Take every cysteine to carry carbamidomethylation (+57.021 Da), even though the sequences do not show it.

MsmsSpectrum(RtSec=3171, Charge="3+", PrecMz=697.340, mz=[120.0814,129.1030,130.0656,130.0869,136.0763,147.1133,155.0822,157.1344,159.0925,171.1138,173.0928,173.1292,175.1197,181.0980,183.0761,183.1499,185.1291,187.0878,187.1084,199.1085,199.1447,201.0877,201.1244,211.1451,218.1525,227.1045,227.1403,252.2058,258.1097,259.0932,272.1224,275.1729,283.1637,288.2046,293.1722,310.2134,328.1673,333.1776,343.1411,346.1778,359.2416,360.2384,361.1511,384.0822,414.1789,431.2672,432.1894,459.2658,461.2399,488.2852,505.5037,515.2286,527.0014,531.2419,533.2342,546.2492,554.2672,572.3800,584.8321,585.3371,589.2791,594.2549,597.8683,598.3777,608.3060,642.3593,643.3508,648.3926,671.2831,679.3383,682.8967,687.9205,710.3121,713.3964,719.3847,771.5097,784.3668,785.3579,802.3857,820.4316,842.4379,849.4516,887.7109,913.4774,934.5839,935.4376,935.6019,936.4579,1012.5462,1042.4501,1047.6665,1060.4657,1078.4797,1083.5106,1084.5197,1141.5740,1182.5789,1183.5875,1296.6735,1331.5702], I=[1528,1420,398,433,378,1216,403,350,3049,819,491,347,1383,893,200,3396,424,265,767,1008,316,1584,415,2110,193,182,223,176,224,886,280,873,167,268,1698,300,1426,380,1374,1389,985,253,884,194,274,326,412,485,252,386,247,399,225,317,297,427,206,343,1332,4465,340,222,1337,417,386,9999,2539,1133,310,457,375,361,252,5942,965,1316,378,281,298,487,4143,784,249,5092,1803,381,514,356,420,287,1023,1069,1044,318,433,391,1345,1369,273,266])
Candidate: SSWATSSIEEVAEAGPEALR (confidence 0.99)
Modifications: none
Chemical formula: C89H140N24O34
Explained intensity: 53%
Protein match: 2-Hydroxyacid oxidase 1 (HAO1, Q9UJM8)
Species: Homo sapiens
Order not fixed by the main ion series: S1-W3, S6-E10
Assigned peaks: 155.0822 is int(GP), 157.1344 is int(AL-28), 159.0925 is imm(W), 171.1138 is int(VA), 173.0928 is int(AT), 173.1292 is int(SI-28), 175.1197 is y1, 183.0761 is int(AE-18), 185.1291 is int(AL), 199.1085 is int(PE-28), 201.0877 is int(AE), 201.1244 is int(SI), 227.1045 is int(PE), 258.1097 is int(EAG), 259.0932 is int(EE), 288.2046 is y2, 293.1722 is y5^2, 343.1411 is b3-18, 359.2416 is y3, 361.1511 is b3, 414.1789 is b4-18, 432.1894 is b4, 488.2852 is y4, 515.2286 is b5-18, 533.2342 is b5, 585.3371 is y5, 642.3593 is y6, 713.3964 is y7, 842.4379 is y8, 913.4774 is y9, 1012.5462 is y10, 1060.4657 is b10-18, 1078.4797 is b10

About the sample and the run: The sample originates from Homo sapiens. Fragmentation | HCD.